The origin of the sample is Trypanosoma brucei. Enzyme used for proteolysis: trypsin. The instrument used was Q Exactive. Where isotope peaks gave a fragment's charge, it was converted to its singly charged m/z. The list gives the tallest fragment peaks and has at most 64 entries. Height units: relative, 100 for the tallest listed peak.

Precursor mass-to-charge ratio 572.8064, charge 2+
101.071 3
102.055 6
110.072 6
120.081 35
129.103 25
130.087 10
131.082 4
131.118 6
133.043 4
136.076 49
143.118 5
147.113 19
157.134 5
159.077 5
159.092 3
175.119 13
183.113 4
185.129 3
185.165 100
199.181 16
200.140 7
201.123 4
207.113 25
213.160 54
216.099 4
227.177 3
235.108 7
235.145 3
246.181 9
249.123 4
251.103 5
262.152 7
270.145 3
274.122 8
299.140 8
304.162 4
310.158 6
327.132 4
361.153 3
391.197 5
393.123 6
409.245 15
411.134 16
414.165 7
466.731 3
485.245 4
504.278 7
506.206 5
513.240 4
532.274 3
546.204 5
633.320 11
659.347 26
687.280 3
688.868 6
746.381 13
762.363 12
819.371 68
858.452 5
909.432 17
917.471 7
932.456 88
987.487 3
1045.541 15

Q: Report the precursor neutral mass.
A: (m/z − 1.00728) × 2 = 1143.598 Da.

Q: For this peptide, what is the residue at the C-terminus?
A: The residue is lysine (K).

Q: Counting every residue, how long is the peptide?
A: Number of residues: 9.

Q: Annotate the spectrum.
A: 147.113 (y1 +K); 246.181 (y2 +V); 409.245 (y3 +Y); 659.347 (y5 +SY); 819.371 (y6 +C[Carbamidomethyl]); 932.456 (y7 +L); 466.731 (y7^2); 1045.541 (y8 +L); 213.160 (b2 +VL); 129.103 (y1-H2O); 130.087 (y1-NH3); 185.165 (a2); 199.181 (internal LL-CO); 227.177 (internal LL); 251.103 (internal SY); 274.122 (internal LC[Carbamidomethyl]); 299.140 (internal YY-CO); 327.132 (internal YY); 361.153 (internal LC[Carbamidomethyl]S); 393.123 (internal C[Carbamidomethyl]SY-H2O); 411.134 (internal C[Carbamidomethyl]SY); 414.165 (internal SYY); 133.043 (immonium C(cam)); 136.076 (immonium Y)

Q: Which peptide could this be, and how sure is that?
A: VLLC[Carbamidomethyl]SYYVK
Confidence: 99%

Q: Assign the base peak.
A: m/z 185.165 represents a2, namely the first 2 residues (VL), charge 1+, minus CO.